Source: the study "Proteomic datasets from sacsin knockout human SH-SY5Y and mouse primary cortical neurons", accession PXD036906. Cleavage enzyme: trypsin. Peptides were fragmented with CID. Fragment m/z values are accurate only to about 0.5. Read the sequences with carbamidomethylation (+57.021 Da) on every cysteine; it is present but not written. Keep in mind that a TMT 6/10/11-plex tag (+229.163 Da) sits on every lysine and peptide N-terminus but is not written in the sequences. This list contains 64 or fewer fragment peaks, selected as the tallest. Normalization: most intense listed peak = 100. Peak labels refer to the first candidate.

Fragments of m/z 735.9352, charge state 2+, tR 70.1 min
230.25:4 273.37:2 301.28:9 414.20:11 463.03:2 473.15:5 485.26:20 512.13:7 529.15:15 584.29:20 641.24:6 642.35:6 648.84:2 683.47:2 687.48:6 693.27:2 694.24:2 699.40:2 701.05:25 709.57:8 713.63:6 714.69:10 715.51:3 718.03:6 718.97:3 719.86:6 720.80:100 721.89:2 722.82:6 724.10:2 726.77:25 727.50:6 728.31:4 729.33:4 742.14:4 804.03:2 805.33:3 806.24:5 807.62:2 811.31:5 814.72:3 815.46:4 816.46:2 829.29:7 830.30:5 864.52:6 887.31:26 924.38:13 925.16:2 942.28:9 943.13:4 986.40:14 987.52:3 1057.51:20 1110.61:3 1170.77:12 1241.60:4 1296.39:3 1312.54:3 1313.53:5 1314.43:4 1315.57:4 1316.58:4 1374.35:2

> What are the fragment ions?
[(301.28, "b1"), (414.20, "b2"), (485.26, "b3"), (512.13, "y4-NH3"), (529.15, "y4"), (584.29, "b4"), (641.24, "b5"), (726.77, "prec-H2O++"), (811.31, "b7-H2O"), (829.29, "b7"), (887.31, "y8"), (924.38, "b8-H2O"), (942.28, "b8"), (943.13, "b8 iso1"), (986.40, "y9"), (987.52, "y9 iso1"), (1057.51, "y10"), (1110.61, "b10"), (1170.77, "y11")]

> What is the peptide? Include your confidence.
1. ALAVGTSIPAWR (secure, 99%)

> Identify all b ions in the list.
b1, b2, b3, b4, b5, b7, b8 and b10.

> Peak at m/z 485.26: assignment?
m/z: 485.26 | Ion: b3 | Description: the first 3 residues (ALA), charge 1+